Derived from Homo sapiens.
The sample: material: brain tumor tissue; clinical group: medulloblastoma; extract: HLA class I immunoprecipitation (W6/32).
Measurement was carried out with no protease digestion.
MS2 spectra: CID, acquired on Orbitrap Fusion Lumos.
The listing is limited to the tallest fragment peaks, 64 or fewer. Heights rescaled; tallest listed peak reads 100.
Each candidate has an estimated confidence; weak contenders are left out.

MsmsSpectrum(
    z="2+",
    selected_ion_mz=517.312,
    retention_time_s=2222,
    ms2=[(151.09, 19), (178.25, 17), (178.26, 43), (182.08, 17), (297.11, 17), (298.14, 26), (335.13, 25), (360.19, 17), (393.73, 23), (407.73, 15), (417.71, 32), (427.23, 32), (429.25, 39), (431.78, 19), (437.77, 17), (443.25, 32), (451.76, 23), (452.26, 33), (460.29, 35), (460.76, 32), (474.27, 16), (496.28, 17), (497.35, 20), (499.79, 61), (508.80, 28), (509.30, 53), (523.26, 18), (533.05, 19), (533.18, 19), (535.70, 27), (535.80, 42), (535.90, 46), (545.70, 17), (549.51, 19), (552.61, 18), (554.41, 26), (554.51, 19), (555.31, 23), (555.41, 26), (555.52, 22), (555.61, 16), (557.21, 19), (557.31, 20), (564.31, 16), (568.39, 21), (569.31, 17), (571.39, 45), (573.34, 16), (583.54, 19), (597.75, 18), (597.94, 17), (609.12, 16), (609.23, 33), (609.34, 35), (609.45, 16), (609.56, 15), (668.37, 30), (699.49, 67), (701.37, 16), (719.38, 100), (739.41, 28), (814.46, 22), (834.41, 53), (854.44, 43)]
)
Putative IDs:
  NGYKRVLAL - 99%
Cleavages seen: 5 of 8
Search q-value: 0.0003
Measured neutral mass: 1032.609 Da
Residues whose order the peaks leave open: R5-A8
Ions assigned: 571.39 (y5); 699.49 (y6 +K); 431.78 (y7++ +Y); 460.29 (y8++ +G); 335.13 (b3 +NGY); 451.76 (b8++); 701.37 (b6-NH3); 814.46 (b7-NH3); 407.73 (b7-NH3++); 443.25 (b8-NH3++); 508.80 (parent-NH3++)
Further peaks fit a co-eluting peptide: RTDPVVADY, charge 2, m/z 518.26; its peaks: 182.08 (y1); 297.11 (y2); 569.31 (b5); 668.37 (b6); 739.41 (b7); 854.44 (b8)